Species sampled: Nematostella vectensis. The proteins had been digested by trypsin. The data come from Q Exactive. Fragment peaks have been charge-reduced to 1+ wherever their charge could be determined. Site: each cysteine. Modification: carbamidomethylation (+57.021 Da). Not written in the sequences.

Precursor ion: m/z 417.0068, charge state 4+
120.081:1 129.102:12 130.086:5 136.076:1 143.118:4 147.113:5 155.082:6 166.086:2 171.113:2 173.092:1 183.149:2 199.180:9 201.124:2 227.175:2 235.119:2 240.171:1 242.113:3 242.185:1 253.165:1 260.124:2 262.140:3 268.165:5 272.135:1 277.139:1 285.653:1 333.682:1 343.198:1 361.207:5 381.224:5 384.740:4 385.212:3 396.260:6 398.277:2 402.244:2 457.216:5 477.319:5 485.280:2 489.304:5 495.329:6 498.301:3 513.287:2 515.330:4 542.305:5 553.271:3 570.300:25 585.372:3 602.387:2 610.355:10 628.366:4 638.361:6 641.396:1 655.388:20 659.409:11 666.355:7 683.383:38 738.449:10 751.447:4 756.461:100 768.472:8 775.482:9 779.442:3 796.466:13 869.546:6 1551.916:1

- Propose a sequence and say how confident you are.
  {"LLRDQGIIPGIKVDK": 0.99}

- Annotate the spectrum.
  y1 at 147.11, y2 at 262.14, y3 at 361.21, y4 at 489.30, y5 at 602.39, y6 at 659.41, y7 at 756.46, y8 at 869.55, y14 at 1551.92, b2 at 227.18, b4 at 498.30, b6 at 683.38, b7 at 796.47, y1-H2O at 129.10, y1-NH3 at 130.09, y3-H2O at 343.20, y6-H2O at 641.40, y7-H2O at 738.45, b6-NH3 at 666.36, b6-NH3^2 at 333.68, b7-NH3 at 779.44, b14-NH3^2 at 751.45, a2 at 199.18, a6 at 655.39, a7 at 768.47, int(GI-CO) at 143.12, int(PG) at 155.08, int(GI) at 171.11, int(IK) at 242.19, int(IPG) at 268.17, int(RD) at 272.14, int(PGIK) at 396.26, int(GIKV) at 398.28, int(RDQG) at 457.22, int(PGIKV) at 495.33, int(PGIKVD) at 610.36

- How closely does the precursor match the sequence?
  Theoretical m/z = 417.0069, thus error = -0.2 ppm.

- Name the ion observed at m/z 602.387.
  What appears at m/z 602.387 is y5, namely the last 5 residues (IKVDK), charge 1+.

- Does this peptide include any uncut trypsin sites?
  missed=2; after R3 and K12.